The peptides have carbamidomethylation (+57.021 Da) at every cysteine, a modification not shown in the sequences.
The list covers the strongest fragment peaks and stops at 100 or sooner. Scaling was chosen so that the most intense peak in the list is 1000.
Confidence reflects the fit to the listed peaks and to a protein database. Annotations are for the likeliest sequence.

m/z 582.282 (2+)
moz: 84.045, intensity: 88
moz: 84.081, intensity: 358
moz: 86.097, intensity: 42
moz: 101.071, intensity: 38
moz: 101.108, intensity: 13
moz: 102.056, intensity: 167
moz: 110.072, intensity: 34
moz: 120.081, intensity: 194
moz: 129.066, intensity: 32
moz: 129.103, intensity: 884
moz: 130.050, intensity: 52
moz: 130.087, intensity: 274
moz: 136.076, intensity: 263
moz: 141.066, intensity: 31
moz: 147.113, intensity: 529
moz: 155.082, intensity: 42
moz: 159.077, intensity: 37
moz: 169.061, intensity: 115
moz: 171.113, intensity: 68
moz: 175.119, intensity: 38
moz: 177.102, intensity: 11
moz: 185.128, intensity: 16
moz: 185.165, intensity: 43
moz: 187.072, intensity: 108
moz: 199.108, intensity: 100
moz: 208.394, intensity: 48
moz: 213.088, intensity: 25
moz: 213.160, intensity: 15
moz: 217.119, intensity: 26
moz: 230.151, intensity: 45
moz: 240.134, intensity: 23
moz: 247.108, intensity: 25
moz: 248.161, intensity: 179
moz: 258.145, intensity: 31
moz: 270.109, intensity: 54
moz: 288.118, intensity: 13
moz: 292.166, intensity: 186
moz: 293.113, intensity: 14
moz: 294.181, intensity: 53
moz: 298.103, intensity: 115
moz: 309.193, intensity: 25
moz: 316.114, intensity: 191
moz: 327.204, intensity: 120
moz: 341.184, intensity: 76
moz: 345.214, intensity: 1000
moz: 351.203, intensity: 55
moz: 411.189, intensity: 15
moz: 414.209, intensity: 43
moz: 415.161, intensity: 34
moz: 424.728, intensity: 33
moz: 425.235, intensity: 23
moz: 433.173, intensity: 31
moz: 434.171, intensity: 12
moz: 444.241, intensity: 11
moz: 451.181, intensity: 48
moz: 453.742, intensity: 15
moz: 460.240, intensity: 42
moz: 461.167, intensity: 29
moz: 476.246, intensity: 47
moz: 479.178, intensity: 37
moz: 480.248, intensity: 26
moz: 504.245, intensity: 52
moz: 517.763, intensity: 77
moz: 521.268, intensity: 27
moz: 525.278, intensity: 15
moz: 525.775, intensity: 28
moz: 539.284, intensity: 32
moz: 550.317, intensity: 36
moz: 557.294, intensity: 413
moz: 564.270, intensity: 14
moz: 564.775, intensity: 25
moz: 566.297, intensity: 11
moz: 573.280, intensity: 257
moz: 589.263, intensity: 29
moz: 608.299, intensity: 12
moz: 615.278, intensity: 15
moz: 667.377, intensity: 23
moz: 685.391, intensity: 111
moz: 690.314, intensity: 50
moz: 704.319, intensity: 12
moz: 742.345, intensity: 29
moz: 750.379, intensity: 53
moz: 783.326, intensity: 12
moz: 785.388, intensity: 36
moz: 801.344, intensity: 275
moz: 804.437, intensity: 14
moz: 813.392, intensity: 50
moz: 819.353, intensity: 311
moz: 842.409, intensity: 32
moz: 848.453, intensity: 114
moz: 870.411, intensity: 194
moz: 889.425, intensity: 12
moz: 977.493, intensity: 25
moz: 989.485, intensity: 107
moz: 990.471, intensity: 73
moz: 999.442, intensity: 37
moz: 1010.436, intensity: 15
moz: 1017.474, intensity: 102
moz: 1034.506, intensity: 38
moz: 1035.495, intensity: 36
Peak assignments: immonium E-H2O (84.045); immonium K-NH3 (84.081); immonium K (101.108); a1 (102.056); y1-H2O (129.103); y1-NH3 (130.087); immonium Y (136.076); y1 (147.113); a2 (159.077); b2-H2O (169.061); int. PT-CO (171.113); b2 (187.072); int. PT (199.108); int. PD (213.088); y2-H2O (230.151); y2 (248.161); a3 (288.118); int. YK (292.166); int. EY (293.113); b3-H2O (298.103); b3 (316.114); y3-H2O (327.204); int. KPD (341.184); y3 (345.214); int. PDPT (411.189); y7(2+) (424.728); a4 (451.181); y4 (460.240); b4-H2O (461.167); b4 (479.178); y8-H2O(2+) (480.248); int. YKPD (504.245); y9(2+) (517.763); y5-H2O (539.284); y5 (557.294); prec-H2O(2+) (573.280); b5-H2O (589.263); y6-H2O (667.377); y6 (685.391); b6 (704.319); b7-H2O (801.344); b7 (819.353); y7 (848.453); y8 (977.493); b9-H2O (999.442)
Shortlist:
#1 EGEYKPDPTK	0.99
Modifications: none
Molecular formula: C51H78N12O19
Intensity explained: 76%
Bonds covered: 9 of 9
Precursor neutral mass: 1162.549 Da

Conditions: The sample under study is from Burkholderia sp. H5.7(2011). Sample conditions: strain: SRS-46; genome: SAMN08567954; material: cells; treatment: untreated (no uranium); dose: 0 µM uranium; time: 1 day; medium: 4 M medium with 0.04% yeast extract. The protein sample was treated with trypsin for digestion. Measurements were performed with Q Exactive as the instrument.